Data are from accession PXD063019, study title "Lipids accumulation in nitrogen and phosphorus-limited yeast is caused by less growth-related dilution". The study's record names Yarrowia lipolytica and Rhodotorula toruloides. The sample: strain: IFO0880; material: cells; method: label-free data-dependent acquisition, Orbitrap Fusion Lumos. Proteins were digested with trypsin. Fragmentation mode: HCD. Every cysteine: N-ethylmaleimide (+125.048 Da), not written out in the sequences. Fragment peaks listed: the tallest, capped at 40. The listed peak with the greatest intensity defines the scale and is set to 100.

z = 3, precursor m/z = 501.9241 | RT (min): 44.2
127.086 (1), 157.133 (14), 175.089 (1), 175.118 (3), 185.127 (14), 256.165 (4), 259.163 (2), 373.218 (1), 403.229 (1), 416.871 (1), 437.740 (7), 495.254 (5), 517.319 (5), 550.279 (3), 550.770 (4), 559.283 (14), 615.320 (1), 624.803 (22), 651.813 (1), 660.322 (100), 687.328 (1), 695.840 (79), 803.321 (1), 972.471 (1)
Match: IAAMQDELDSVRR [very high, 99%]
Chemical formula: C61H106N20O22S
Monoisotopic mass: 1502.7511 Da
Share of listed intensity explained: 98%
Backbone bonds with an ion: 9 of 12
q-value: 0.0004
Ions assigned:
| m/z | ion |
|---|---|
| 157.133 | a2 |
| 175.118 | y1 |
| 185.127 | b2 |
| 256.165 | b3 |
| 259.163 | y4(2+) |
| 373.218 | y6(2+) |
| 416.871 | y10(3+) |
| 437.740 | y7(2+) |
| 495.254 | y8(2+) |
| 517.319 | y4 |
| 550.279 | y9-H2O(2+) |
| 550.770 | y9-NH3(2+) |
| 559.283 | y9(2+) |
| 615.320 | y5-NH3 |
| 624.803 | y10(2+) |
| 651.813 | y11-NH3(2+) |
| 660.322 | y11(2+) |
| 687.328 | y12-NH3(2+) |
| 695.840 | y12(2+) |
| 972.471 | y8-NH3 |